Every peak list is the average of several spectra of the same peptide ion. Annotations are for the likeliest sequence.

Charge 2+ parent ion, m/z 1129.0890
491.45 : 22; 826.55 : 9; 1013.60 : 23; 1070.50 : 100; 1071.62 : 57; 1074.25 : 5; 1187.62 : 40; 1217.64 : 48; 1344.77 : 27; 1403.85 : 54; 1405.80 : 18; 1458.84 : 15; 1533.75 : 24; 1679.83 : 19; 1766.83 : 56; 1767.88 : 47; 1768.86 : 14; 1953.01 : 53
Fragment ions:
| m/z | ion |
|---|---|
| 491.45 | b(1) |
| 826.55 | a(4) |
| 1013.60 | y(10) |
| 1070.50 | y(11) |
| 1071.62 | y(11)+i |
| 1187.62 | b(6) |
| 1217.64 | y(12) |
| 1403.85 | y(13) |
| 1679.83 | y(15) |
| 1766.83 | y(16) |
| 1767.88 | y(16)+i |
Candidates:
1) [iTRAQ8plex]-WSFEWFGVNTPGSLAVR | 0.90
Chemical formula: C100[13C]7H153N26[15N]O27 | Intensity explained: 75% | Protein match: Probable plastid-lipid-associated protein 9, chloroplastic (PAP9, Q9M2P7) | Protein's organism: Arabidopsis thaliana

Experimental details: Species: Arabidopsis thaliana. The peptide ions were fragmented by CID. Fragments were measured at unit resolution, so match them within 0.5 m/z.